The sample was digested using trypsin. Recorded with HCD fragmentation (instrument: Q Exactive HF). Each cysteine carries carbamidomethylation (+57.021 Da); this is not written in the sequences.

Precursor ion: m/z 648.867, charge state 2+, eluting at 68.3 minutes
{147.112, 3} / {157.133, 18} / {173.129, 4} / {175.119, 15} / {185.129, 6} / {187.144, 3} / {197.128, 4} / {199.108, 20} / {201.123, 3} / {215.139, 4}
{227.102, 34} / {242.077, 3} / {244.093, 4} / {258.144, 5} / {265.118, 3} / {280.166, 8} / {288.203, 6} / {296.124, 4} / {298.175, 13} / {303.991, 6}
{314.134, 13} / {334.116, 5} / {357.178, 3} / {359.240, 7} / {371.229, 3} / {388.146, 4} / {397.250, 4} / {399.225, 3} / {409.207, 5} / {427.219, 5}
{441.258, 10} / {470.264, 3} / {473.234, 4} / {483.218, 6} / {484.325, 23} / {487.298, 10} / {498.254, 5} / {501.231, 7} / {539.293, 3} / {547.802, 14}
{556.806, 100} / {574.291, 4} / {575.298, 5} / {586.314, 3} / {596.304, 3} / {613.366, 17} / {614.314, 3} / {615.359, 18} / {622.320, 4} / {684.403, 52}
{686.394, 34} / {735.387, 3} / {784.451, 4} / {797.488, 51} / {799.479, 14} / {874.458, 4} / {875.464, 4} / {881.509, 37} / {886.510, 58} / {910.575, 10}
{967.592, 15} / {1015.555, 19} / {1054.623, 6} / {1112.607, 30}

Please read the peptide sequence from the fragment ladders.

From precursor m/z 648.867 and charge 2+, the neutral mass comes to 1295.719 Da.

y ladder, read from the C-terminal end, beginning with water plus a proton (19.018):
y1 175.119: +156.101 = R
y2 288.203: +113.084 = L/I
y3 359.240: +71.037 = A
y4 487.298: +128.058 = Q
y5 615.359: +128.061 = Q
y6 686.394: +71.035 = A
y7 799.479: +113.085 = L/I
y8 886.510: +87.031 = S
y9 1015.555: +129.045 = E
y10 1112.607: +97.052 = P
Step from the last y ion to MH+: 184.12 = tentatively A + L/I, order unknown

The b series goes from the N-terminus, and its starting value is a proton (1.007):
b2 185.129: +184.122 = tentatively A + L/I, order unknown
b 498.254: +313.125 = an unread stretch

These singly charged ions give only part of the sequence: (184.122 Da)PESLAQQALR. Any L could be I.

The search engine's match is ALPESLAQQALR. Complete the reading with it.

184.122 Da is AL, whose residues add up to 184.121.
Total: 1295.720 Da calculated, 1295.719 Da from the precursor.

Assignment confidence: confident
What each peak is: y1 at 175.12, y2 at 288.20, y3 at 359.24, y4 at 487.30, y5 at 615.36, y6 at 686.39, y7 at 799.48, y8 at 886.51, y9 at 1015.56, y10 at 1112.61, y10++ at 556.81, b2 at 185.13, b5 at 498.25, y10-H2O++ at 547.80, a2 at 157.13, a5 at 470.26, internal-SL-CO at 173.13, internal-PE-CO at 199.11, internal-SL at 201.12, internal-PE at 227.10, internal-PES-H2O at 296.12, internal-PES at 314.13, internal-LPES at 427.22